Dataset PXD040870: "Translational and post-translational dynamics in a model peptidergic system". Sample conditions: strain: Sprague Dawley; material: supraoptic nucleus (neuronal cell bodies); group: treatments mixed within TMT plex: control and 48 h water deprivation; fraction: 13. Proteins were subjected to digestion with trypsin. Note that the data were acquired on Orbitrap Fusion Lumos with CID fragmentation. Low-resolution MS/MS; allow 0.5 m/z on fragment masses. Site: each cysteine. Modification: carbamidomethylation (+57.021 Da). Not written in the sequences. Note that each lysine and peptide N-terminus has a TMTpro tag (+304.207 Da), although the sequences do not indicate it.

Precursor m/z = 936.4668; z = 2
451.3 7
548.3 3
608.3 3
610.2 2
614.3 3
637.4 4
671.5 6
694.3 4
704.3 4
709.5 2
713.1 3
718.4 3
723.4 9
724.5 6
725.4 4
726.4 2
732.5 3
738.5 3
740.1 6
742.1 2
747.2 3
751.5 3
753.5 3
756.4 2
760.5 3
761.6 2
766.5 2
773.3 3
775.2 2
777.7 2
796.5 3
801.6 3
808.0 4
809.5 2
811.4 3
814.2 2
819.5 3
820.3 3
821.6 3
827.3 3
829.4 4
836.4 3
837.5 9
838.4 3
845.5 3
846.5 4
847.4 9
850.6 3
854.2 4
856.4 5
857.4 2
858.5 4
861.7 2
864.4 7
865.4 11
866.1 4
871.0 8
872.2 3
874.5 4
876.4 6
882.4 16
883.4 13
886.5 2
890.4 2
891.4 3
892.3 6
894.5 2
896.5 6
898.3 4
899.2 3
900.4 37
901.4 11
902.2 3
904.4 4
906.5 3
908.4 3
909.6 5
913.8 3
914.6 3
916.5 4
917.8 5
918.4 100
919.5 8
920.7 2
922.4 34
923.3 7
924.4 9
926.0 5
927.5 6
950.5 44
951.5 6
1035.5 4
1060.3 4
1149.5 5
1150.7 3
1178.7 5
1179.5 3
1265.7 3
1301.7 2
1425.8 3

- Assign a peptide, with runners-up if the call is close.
  SMSINLPMSCLDSI
Confidence: 0.99

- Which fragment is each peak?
  950.5 = b6, 922.4 = y8, 723.4 = b4, 837.5 = b5, 923.3 = y8 iso1, 951.5 = b6 iso1, 1149.5 = y10, 1178.7 = b8, 694.3 = y6, 904.4 = y8-H2O, 1035.5 = y9, 819.5 = b5-H2O, 838.4 = b5 iso1, 1265.7 = b9, 1425.8 = b10, 1179.5 = b8 iso1, 809.5 = a5, 610.2 = b3

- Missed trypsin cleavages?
  None were missed.

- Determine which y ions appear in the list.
  y6, y8, y9 and y10.

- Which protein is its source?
  Microtubule-associated protein 2 (Map2, P15146), residues 702 to 715.

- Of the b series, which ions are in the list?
  b3, b4, b5, b6, b8, b9 and b10.